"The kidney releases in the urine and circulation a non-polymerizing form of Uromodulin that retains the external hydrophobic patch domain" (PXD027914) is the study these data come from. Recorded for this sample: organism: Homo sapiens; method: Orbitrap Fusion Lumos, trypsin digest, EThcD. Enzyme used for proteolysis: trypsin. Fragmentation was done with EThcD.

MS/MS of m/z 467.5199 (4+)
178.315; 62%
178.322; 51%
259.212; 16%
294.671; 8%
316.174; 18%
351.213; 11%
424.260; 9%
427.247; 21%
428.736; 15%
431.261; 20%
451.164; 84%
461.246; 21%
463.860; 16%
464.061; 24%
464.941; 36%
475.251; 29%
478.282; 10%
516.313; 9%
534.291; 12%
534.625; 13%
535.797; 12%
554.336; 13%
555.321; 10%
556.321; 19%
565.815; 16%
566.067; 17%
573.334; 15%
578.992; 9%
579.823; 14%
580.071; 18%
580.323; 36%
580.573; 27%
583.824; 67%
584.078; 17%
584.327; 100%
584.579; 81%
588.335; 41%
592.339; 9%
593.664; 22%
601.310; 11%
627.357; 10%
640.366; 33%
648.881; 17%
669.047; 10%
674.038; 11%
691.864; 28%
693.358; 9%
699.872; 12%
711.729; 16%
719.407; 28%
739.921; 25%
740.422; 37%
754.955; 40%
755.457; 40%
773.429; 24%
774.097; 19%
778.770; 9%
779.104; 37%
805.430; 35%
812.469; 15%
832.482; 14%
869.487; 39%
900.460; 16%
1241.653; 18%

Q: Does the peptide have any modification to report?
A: No modification to report.

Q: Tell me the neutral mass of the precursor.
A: The neutral mass is 1866.050 Da, from (m/z − 1.00728) × 4.

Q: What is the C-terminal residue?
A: It is lysine (K).

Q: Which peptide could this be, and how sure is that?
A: LKDGEGKLPDILLVDGGK - confident

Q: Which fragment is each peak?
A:
y5+: 475.25
y6+: 588.34
y6++: 294.67
y7++: 351.21
z14++: 719.41
z16++: 805.43
b11++: 583.82
b12++: 640.37
b12+++: 427.25
b13+++: 464.94
c2+: 259.21
c4+: 431.26
c9++: 478.28
c10++: 535.80
c11++: 592.34
c12++: 648.88
c14++: 754.96
c15++: 812.47
c17++: 869.49
c14++ M+1: 755.46

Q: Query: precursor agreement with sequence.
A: The calculated m/z is 467.5188, so the error is +2.3 ppm.

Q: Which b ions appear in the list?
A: b11, b12 and b13.